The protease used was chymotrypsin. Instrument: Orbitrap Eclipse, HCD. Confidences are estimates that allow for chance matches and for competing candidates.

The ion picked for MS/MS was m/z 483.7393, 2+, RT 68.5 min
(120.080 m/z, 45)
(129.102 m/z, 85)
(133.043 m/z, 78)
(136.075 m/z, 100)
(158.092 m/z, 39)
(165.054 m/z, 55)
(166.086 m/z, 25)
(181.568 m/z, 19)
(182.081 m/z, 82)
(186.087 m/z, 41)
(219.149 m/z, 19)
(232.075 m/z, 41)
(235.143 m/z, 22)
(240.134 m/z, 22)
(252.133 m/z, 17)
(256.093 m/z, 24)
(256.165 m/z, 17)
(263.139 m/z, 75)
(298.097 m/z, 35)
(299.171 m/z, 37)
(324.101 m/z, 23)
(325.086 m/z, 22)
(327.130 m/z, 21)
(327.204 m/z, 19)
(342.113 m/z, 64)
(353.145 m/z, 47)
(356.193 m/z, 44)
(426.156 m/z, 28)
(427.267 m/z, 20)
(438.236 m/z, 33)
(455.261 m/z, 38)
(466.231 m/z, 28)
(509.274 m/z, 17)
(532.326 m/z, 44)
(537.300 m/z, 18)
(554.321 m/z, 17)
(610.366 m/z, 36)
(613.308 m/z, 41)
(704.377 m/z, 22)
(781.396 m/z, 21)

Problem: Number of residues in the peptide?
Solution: 9 residues long.

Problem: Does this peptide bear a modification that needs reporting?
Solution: Yes. On the peptide: carbamidomethylation on C8.

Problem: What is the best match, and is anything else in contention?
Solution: NALGVVAC(cam)Y
How sure: 99%

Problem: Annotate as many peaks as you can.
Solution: 133.043 is Imm-C(cam) | 136.075 is Imm-Y | 158.092 is a2 | 182.081 is y1 | 186.087 is b2 | 256.165 is internal GVV | 299.171 is b3 | 324.101 is y2-H2O | 327.204 is internal GVVA | 342.113 is y2 | 356.193 is b4 | 427.267 is a5 | 438.236 is b5-NH3 | 455.261 is b5 | 537.300 is b6-NH3 | 781.396 is y7

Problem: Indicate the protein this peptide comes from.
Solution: Superkiller complex protein 3 (SKIC3, Q6PGP7), residues 829 to 837.

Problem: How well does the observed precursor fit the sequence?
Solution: The m/z should be 483.7393 in theory, so the error is 0.0 ppm.

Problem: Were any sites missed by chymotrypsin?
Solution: 1 altogether: after L3.

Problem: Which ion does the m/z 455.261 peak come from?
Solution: mz=455.261; ion=b5; description=the first 5 residues (NALGV), charge 1+